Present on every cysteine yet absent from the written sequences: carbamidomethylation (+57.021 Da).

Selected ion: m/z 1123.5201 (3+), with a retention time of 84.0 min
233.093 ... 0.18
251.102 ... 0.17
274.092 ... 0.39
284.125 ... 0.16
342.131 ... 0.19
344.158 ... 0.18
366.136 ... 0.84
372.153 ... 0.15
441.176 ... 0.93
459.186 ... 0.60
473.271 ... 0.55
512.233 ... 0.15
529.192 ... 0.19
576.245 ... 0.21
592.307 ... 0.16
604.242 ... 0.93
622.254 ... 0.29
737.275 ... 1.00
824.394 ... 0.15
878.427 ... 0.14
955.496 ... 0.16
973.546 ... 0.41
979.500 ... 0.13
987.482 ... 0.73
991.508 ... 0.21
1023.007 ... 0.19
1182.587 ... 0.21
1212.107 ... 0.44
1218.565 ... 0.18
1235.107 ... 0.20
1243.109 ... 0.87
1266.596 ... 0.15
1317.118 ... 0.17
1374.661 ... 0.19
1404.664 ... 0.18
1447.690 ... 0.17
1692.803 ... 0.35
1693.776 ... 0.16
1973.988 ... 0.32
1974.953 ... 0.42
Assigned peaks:
737.28	b6
441.18	b4-H2O
604.24	b5-H2O
1243.11	y24²⁺
987.48	y19²⁺
459.19	b4
473.27	y4
1692.80	y16
1973.99	y19
622.25	b5
1023.01	y20²⁺
529.19	int YSYD
342.13	int PED
344.16	a3
233.09	int YS-H2O
251.10	int YS
1447.69	y13
955.50	y19-CH4SO²⁺
372.15	b3
512.23	int PEDVA
Best candidate: [Gln->pyro-Glu]-QPYSYDFPEDVAPALGTSFSHM[Oxidation]LGATNPTQK (90%)
Calculated mass: 3367.5343 Da | Precursor mass error: +1.2 ppm | Share of listed intensity explained: 62% | Bond coverage: 10 of 30 | Taxon: Homo sapiens | Precursor neutral mass: 3367.538 Da | Stretches of unproven order: Q1-Y3, P8-V11, P13-L15, G16-S18, F19-N27, P28-K31

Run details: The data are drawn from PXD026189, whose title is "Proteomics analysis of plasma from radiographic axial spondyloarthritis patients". The biological material was derived from Homo sapiens. The sample: material: depleted plasma; time: baseline; treatment: none (pre-treatment); clinical group: axial spondyloarthritis, non-responder. Protease used: trypsin. These spectra were measured on Q Exactive HF.